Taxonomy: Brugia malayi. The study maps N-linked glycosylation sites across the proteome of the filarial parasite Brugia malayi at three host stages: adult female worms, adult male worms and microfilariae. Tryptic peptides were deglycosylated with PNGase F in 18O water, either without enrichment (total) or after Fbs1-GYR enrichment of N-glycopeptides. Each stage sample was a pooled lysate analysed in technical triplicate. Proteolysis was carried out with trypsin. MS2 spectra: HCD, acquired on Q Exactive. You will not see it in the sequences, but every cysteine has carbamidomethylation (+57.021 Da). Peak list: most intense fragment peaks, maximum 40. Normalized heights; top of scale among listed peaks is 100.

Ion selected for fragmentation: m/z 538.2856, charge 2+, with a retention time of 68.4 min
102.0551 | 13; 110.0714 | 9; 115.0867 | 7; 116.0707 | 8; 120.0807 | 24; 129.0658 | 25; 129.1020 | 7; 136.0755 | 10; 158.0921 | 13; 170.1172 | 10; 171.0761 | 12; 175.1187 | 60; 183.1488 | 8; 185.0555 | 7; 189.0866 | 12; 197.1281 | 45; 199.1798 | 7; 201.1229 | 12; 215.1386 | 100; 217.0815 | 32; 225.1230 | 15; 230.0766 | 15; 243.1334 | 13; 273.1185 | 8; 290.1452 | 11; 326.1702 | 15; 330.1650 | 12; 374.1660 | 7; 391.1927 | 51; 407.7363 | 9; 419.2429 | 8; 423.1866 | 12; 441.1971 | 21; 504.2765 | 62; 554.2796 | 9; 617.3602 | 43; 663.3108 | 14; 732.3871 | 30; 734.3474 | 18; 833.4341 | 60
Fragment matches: a1+ at 102.0551, y1-NH3+ at 158.0921, y1+ at 175.1187, TD-CO internal at 189.0866, a2+ at 215.1386, TD internal at 217.0815, b2-H2O+ at 225.1230, b2+ at 243.1334, y2-NH3+ at 273.1185, y2+ at 290.1452, b3-H2O+ at 326.1702, ITD internal at 330.1650, y3-NH3+ at 374.1660, y3+ at 391.1927, b4-H2O+ at 441.1971, y4+ at 504.2765, b5-H2O+ at 554.2796, y5+ at 617.3602, y6+ at 732.3871, y7+ at 833.4341
First choice: EITDLLTDR (very high)
Share of listed intensity explained: 69%
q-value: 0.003
Protein: Bm10631 (17DIII, Q71TT6)
Residues: 119-127
Observed mass: 1074.557 Da